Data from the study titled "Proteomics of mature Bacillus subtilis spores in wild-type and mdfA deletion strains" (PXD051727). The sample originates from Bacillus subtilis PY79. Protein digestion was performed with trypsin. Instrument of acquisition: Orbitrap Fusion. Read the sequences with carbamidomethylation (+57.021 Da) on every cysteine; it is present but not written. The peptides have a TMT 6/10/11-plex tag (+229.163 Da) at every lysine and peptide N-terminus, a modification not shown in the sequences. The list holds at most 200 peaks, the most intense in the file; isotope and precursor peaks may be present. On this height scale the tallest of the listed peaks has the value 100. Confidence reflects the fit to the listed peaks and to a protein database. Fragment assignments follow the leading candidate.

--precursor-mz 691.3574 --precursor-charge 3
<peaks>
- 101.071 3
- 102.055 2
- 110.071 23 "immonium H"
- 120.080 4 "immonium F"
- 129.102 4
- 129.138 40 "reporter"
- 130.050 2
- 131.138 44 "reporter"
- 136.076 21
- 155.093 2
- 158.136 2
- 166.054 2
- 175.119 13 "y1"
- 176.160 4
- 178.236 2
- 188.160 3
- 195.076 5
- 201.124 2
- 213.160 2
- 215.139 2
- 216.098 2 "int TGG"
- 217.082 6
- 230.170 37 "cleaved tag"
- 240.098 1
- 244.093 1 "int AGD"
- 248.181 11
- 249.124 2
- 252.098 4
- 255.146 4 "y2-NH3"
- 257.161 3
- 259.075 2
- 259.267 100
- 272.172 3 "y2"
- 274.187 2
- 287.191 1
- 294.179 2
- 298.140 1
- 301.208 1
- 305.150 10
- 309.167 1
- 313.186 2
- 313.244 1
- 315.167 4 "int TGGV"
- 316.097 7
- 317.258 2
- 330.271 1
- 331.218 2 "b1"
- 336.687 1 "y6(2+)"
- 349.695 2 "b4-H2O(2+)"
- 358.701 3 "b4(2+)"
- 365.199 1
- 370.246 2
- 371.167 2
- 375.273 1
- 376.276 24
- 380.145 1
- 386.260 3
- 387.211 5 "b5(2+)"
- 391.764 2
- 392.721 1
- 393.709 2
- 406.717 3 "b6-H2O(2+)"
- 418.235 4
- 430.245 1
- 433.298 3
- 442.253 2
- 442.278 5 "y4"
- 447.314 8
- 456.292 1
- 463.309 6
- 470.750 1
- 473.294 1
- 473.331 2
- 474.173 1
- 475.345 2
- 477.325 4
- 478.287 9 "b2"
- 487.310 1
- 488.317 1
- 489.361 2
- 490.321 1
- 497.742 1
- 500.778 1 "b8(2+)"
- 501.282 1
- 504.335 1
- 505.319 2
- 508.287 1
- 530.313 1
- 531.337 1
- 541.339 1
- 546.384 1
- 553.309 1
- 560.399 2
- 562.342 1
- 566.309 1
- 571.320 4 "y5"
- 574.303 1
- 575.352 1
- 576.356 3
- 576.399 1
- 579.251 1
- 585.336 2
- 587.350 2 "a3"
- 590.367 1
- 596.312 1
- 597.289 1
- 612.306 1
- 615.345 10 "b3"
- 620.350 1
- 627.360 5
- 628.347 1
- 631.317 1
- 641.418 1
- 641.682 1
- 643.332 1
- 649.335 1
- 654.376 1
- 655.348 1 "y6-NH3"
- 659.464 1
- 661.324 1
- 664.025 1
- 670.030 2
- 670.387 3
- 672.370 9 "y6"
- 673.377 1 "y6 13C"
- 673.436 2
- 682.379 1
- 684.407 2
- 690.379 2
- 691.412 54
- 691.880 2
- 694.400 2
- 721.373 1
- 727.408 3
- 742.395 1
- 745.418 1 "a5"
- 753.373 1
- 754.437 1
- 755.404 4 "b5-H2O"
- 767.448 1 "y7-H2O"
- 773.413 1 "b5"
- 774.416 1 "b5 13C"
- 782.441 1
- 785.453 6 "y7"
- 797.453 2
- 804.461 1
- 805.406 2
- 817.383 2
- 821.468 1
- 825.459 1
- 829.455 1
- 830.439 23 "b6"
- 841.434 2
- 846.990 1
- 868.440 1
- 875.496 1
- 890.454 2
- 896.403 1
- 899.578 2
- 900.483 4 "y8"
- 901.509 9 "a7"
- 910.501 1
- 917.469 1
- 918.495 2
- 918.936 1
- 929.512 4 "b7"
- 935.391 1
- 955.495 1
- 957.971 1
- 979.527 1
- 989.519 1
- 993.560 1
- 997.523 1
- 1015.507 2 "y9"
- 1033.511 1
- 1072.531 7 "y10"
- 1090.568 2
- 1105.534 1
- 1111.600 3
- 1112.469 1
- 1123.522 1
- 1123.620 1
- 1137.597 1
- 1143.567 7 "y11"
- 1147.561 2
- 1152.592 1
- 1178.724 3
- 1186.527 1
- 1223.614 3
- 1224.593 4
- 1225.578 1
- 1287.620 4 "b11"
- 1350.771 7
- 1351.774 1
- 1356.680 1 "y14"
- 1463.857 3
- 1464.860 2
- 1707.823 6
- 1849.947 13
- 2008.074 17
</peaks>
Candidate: TFHTGGVAGDDITQ[+0.9840]GLPR, 99%
Matched intensity: 37% | Bond coverage: 16 of 17 | Protein match: DNA-directed RNA polymerase subunit beta' (rpoC, P37871) | Location: 938-955 | Protein's organism: Bacillus subtilis | Measured neutral mass: 2071.050 Da | Order taken from the database: G15-L16